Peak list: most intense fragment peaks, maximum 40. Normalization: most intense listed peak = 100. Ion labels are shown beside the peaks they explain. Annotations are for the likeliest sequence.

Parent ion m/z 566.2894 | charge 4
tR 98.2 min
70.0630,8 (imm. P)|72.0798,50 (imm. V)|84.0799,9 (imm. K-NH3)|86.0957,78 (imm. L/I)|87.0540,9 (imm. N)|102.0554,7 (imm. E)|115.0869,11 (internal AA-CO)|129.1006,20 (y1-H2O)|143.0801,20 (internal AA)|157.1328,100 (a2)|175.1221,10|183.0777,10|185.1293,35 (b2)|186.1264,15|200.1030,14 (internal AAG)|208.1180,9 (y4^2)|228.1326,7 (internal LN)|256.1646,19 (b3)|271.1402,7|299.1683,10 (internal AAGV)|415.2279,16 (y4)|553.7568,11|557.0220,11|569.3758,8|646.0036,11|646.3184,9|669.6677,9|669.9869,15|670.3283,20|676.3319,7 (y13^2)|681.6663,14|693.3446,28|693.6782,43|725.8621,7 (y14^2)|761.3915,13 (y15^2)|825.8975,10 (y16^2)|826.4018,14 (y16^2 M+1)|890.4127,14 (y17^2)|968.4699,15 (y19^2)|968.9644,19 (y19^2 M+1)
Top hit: ALAAGVEEAVLDIGLNTATPGNK, carrying a calcium ion in place of two protons (+37.947 Da) at an undetermined site [low]
Observed mass: 2261.128 Da

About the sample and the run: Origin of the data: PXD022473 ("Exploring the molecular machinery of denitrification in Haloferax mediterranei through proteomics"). Species: Haloferax mediterranei ATCC 33500. Sample conditions: strain: R-4 (ATCC 33500); material: membrane fraction (detergent micelles); genotype: wild type; treatment: anaerobic with 50 mM nitrate (denitrifying); time: 6 days anaerobic incubation; medium: 20% salt water with 0.5% yeast extract; extract: Triton X-100 solubilised membrane proteins; method: reversed-phase peptide LC, positive ESI QTOF, Auto MS/MS. Peptides were produced with trypsin as the protease. Fragmentation | CID.